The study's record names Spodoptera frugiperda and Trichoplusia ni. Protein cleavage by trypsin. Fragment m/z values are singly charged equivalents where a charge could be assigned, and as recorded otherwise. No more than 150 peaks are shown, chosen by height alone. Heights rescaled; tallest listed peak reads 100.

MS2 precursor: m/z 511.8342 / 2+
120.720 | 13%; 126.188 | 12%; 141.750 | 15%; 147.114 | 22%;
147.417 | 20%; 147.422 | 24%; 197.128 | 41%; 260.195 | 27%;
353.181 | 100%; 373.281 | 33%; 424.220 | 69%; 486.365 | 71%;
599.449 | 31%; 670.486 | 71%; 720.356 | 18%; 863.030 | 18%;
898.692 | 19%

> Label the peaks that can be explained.
147.114  y1
260.195  y2
373.281  y3
486.365  y4
599.449  y5
670.486  y6
353.181  b3
424.220  b4
197.128  a2

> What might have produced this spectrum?
[Gln->pyro-Glu]-QLQALLLLK, probability 99%

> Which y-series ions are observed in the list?
y1, y2, y3, y4, y5 and y6.